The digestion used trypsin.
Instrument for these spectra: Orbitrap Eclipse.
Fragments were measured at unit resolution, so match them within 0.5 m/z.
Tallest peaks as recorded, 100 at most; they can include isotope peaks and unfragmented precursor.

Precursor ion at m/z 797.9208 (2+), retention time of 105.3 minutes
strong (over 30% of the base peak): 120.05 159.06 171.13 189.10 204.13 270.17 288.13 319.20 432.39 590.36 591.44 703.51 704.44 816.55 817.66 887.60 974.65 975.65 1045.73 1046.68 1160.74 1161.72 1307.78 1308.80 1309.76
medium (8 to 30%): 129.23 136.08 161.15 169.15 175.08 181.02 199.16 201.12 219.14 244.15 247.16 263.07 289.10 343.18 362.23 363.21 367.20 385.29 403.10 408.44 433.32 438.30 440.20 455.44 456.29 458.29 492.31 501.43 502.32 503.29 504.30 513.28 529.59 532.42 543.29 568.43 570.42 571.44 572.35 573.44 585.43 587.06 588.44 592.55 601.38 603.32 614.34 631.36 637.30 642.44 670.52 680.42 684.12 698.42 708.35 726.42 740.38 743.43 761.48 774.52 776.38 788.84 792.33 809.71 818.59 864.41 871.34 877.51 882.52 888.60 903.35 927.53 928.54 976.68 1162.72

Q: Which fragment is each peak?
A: {"120.05": "F immonium", "161.15": "a2", "171.13": "b2-18", "189.10": "b2", "204.13": "y2", "270.17": "b3-18", "288.13": "b3", "319.20": "y3", "432.39": "y4", "503.29": "y5", "590.36": "y6", "591.44": "y6 isotope", "603.32": "b6-18", "680.42": "a7", "703.51": "y7", "708.35": "b7", "761.48": "b8-18", "788.84": "p-18^2", "816.55": "y8", "817.66": "y8 isotope", "887.60": "y9", "888.60": "y9 isotope", "974.65": "y10", "975.65": "y10 isotope", "1045.73": "y11", "1160.74": "y12", "1161.72": "y12 isotope", "1307.78": "y13", "1308.80": "y13 isotope"}

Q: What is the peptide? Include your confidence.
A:
- TSVFDASALLSALDGK (0.99)